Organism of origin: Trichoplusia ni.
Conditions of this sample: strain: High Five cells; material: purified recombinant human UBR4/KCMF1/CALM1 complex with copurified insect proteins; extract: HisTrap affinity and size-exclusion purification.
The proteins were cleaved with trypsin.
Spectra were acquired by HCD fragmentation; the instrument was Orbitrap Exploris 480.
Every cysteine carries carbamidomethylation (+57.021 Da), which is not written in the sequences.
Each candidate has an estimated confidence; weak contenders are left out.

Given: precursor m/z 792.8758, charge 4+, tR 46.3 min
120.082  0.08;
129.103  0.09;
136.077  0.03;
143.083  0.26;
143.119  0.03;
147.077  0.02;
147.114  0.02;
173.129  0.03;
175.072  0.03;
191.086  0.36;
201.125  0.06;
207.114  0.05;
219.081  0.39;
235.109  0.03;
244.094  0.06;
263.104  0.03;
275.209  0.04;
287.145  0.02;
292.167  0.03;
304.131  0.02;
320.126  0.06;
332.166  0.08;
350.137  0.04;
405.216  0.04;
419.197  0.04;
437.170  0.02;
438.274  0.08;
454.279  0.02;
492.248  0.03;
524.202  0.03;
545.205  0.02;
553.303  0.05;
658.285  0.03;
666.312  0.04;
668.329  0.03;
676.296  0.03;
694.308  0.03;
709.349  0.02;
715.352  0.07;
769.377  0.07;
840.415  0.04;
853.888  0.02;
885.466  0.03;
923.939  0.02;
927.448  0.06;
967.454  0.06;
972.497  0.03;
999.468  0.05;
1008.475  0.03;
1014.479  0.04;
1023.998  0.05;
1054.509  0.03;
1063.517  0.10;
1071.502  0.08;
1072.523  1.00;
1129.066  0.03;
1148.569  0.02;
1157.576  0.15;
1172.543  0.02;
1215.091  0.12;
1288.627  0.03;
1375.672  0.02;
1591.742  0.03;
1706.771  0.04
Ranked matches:
1) SMISSSFN[Deamidated]GLPLSRPNYGSTGSSATDDYKK [almost certain]
Elemental formula: C135H210N36O50S
Calculated monoisotopic mass: 3167.4717 Da
Precursor mass error: +0.7 ppm
Intensity explained: 80%
Bonds covered: 22 of 29
Precursor neutral mass: 3167.474 Da
Residues whose order the peaks leave open: S1-M2, R14-S19
Fragment assignments: y20(2+) = 1072.523; b2 = 219.081; a2 = 191.086; y22(2+) = 1157.576; y23(2+) = 1215.091; y20-H2O(2+) = 1063.517; y1-H2O = 129.103; y3 = 438.274; F immonium = 120.082; y10 = 1071.502; b3 = 332.166; y20(3+) = 715.352; y6 = 769.377; IS internal = 201.125; FN[Deamidated]G internal = 320.126; y8 = 927.448; y18(2+) = 967.454; y4 = 553.303; y19(2+) = 1023.998; SF-CO internal = 207.114; y2 = 275.209; y7 = 840.415; y9 = 1014.479; b4 = 419.197; SFN[Deamidated] internal = 350.137; SS internal = 175.072; IS-CO internal = 173.129; y24(2+) = 1288.627; y21(2+) = 1129.066; y5 = 668.329; YK internal = 292.167; FN[Deamidated] internal = 263.104; SF internal = 235.109; Y immonium = 136.077; y22-H2O(2+) = 1148.569; PLSR internal = 454.279; y17(2+) = 923.939; y1 = 147.114; SS-CO internal = 147.077; SSFN[Deamidated] internal = 437.170; y11 = 1172.543